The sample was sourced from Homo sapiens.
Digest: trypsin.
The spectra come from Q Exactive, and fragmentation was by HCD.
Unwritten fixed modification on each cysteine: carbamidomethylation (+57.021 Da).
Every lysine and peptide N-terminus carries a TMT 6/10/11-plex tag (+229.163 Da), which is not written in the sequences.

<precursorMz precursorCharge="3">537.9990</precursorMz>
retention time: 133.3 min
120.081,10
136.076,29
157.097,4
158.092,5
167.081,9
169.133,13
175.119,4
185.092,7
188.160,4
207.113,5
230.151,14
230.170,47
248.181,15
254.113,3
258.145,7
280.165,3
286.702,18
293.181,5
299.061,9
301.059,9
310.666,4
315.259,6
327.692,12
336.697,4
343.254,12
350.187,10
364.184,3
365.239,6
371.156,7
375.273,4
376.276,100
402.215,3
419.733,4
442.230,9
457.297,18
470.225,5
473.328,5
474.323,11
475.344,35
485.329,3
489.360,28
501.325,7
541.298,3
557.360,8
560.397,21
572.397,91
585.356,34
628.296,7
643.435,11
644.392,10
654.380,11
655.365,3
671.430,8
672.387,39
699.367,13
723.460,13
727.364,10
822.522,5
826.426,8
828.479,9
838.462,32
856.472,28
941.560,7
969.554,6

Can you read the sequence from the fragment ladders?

Converting the precursor at m/z 537.9990 (3+) to neutral mass gives 1610.975 Da.

The y series goes from the C-terminus, and its starting value is water plus a proton (19.018):
y1 376.276: +357.258 = K(+229.16)
y2 475.344: +99.068 = V
y3 572.397: +97.053 = P
y4 643.435: +71.038 = A
Difference between MH+ and the last y ion: 968.55 = a gap, left open

b ladder as read from the N-terminus, with a proton (1.007) as the base:
b1 343.254: +342.247 = L/I with the terminal +229.16
b2 457.297: +114.043 = N
b3 585.356: +128.059 = Q
b4 672.387: +87.031 = S
b6 856.472: +184.085 = possibly P + S (order not shown)
b7 969.554: +113.082 = L/I

So far the sequence reads LNQS(184.085 Da)LAPVK, with masses in place of the unread parts. L is written for L/I.

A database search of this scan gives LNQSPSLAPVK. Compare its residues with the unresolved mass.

184.085 Da is PS, whose residues add up to 184.085.
Peptide mass: 1610.976 Da (calculated).

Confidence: 99%
Peak labels:
  157.097 internal SP-CO
  167.081 internal SP-H2O
  185.092 internal SP
  230.170 intact tag
  286.702 y3^2
  315.259 a1
  343.254 b1
  376.276 y1
  457.297 b2
  475.344 y2
  557.360 a3
  572.397 y3
  585.356 b3
  643.435 y4
  644.392 a4
  654.380 b4-H2O
  655.365 b4-NH3
  672.387 b4
  828.479 a6
  838.462 b6-H2O
  856.472 b6
  941.560 a7
  969.554 b7